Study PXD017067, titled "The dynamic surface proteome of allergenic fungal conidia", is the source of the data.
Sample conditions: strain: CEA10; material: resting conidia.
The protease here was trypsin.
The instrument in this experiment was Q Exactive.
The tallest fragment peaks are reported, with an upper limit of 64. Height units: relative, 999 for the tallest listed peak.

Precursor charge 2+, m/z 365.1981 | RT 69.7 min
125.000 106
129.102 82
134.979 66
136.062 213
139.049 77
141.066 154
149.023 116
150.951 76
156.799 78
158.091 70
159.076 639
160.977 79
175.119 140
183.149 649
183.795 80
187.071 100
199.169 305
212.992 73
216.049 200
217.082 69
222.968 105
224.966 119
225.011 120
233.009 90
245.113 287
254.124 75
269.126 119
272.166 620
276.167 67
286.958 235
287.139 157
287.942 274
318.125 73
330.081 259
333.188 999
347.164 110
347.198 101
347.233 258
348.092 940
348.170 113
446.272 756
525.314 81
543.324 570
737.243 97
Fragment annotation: 175.119 is y1 +R, 276.167 is y2 +T, 333.188 is y3 +G, 446.272 is y4 +I, 543.324 is y5 +P, 272.166 is y5 2+, 187.071 is b2 +DA, 158.091 is y1-NH3, 525.314 is y5-H2O, 159.076 is a2
Suggested sequence: DAPIGTR (prob. 99%)
Elemental formula: C30H52N10O11 | Calculated mass: 728.3817 Da | Error: -0.1 ppm | Share of listed intensity explained: 40% | Source protein: Glucose repressible protein Grg1, putative (AFUA_5G14210, Q4WW28) | Position in protein: 35-41 | Peptide ends: one end was not made by the enzyme